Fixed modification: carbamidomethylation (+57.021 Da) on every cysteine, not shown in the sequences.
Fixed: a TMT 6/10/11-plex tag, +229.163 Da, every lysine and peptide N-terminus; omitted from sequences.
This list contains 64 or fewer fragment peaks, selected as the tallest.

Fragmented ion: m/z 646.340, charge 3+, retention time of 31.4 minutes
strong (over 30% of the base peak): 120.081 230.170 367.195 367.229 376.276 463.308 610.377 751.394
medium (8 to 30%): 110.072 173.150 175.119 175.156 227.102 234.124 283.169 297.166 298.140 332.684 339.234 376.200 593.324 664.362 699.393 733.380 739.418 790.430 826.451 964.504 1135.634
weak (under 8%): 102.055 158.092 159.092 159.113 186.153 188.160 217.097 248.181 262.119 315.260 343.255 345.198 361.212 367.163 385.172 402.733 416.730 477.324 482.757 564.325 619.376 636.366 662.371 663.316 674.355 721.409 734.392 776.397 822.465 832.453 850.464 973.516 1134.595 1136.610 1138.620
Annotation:
376.276,y1 +K
463.308,y2 +S
610.377,y3 +F
739.418,y4 +E
826.451,y5 +S
973.516,y6 +F
367.229,b1 +H
593.324,b3 +PE
297.166,b3^2+
664.362,b4 +A
332.684,b4^2+
751.394,b5 +S
376.200,b5^2+
850.464,b6 +V
964.504,b7 +N
482.757,b7^2+
721.409,y4-H2O
361.212,y4-H2O^2+
733.380,b5-H2O
367.195,b5-H2O^2+
832.453,b6-H2O
416.730,b6-H2O^2+
339.234,a1
636.366,a4
822.465,a6
227.102,int(PE)
234.124,int(NF-CO)
262.119,int(NF)
298.140,int(PEA)
385.172,int(PEAS)
102.055,imm E
110.072,imm H
120.081,imm F
230.170,whole tag
Shortlist:
1. HPEASVNFSEFSK, 99%
Modified residues: only the fixed ones
Molecular formula: C82[13C]8H135N19[15N]2O26
Monoisotopic mass: 1936.0096 Da
Share of listed intensity explained: 77%
Precursor neutral mass: 1935.998 Da

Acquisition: Derived from Danio rerio. Zebrafish were exposed for 21 days to the aromatase inhibitor fadrozole at 0, 0.1, 1 and 10 µg/L in a fish short-term reproduction assay to link aromatase inhibition with reproductive effects. Liver and gonad proteomes of each sex were quantified by TMT-6plex, with the dose groups and replicates pooled into one multiplexed run per tissue. Sample details: material: testis; time: 21 days exposure. Proteins were digested with trypsin. Instrument of acquisition: Q Exactive.